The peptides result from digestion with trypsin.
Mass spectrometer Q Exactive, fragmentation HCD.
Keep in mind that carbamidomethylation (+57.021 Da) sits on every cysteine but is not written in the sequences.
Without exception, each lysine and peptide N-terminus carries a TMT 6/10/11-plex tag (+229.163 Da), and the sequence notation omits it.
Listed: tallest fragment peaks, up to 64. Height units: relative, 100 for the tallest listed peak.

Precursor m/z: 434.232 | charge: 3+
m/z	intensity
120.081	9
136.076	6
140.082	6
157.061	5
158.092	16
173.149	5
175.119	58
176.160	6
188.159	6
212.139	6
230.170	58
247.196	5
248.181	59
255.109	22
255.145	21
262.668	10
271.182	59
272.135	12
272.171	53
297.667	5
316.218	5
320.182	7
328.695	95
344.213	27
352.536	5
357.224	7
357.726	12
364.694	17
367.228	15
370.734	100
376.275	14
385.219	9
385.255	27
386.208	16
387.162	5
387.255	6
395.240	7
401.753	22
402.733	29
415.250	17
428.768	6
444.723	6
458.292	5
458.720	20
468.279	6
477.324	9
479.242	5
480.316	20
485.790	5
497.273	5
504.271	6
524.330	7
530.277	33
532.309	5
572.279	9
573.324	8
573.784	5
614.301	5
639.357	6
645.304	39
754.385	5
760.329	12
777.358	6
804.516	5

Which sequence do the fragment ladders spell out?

The neutral mass is 1299.674 Da for the 3+ precursor at m/z 434.232.

The y ladder begins at 19.018 (water plus a proton) and is read from the C-terminus:
y1 175.119: +156.101 = R
y2 272.171: +97.052 = P
y3 385.255: +113.084 = L/I
Taking the last y ion from MH+ leaves 915.43 = unidentified residues

b series, N-terminal residue first, counted from a proton (1.007):
b1 344.213: +343.206 = N with the terminal +229.16
b2 415.250: +71.037 = A
b3 530.277: +115.027 = D
b4 645.304: +115.027 = D
b5 760.329: +115.025 = D

Across the two ladders, b 760.329 to the complement of y 385.255: 156.10 = R

The peptide that matches is NADDDRIPR, with a calculated mass of 1299.673 Da. The ladders do not distinguish L from I.

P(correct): 0.99
Peak assignments:
- y_1, 175.119
- y_2, 272.171
- y_3, 385.255
- y_4 2+, 271.182
- y_5 2+, 328.695
- y_6 2+, 386.208
- y_8 2+, 479.242
- b_1, 344.213
- b_2, 415.250
- b_3, 530.277
- b_4, 645.304
- b_5, 760.329
- b_6 2+, 458.720
- y_1-NH3, 158.092
- y_2-NH3, 255.145
- y_4-NH3, 524.330
- y_4-NH3 2+, 262.668
- y_5-NH3, 639.357
- y_5-NH3 2+, 320.182
- y_6-NH3, 754.385
- a_1, 316.218
- a_2, 387.255
- internal DR, 272.135
- internal DRI, 385.219
- internal DDR, 387.162
- tag ion, 230.170